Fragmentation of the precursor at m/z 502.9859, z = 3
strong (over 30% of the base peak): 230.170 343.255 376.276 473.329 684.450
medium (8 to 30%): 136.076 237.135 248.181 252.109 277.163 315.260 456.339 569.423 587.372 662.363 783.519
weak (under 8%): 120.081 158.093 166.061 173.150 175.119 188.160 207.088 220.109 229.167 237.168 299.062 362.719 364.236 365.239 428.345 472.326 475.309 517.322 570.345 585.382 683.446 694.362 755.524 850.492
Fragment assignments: 376.276 = y1, 473.329 = y2, 237.168 = y2²⁺, 587.372 = y3, 362.719 = y4²⁺, 343.255 = b1, 456.339 = b2, 569.423 = b3, 684.450 = b4, 783.519 = b5, 570.345 = y3-NH3, 315.260 = a1, 428.345 = a2, 755.524 = a5, 237.135 = int VH, 252.109 = int HN, 230.170 = intact tag
Top candidate: (tmt)-LLIDVHNPK(tmt) (prob. 99%)
PTMs: a TMT 6/10/11-plex tag on the N-terminus and a TMT 6/10/11-plex tag on K9
Molecular formula: C64[13C]8H121N15[15N]2O17
Error: +1.5 ppm
Backbone bonds with an ion: 8 of 8
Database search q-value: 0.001
Protein: Peptidyl-prolyl cis-trans isomerase FKBP10 (FKBP10, Q96AY3)
Organism: Homo sapiens
Peptide ends: one end was not made by the enzyme

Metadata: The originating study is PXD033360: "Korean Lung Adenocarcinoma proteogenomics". Species sampled: Homo sapiens. Recorded for this sample: material: lung tissue; clinical group: never-smoker lung adenocarcinoma without EGFR or ALK alteration; extract: tryptic peptides, high-pH reversed-phase fraction, global proteome; fraction: 21. Digestion: trypsin. Run on Q Exactive, fragmented with HCD.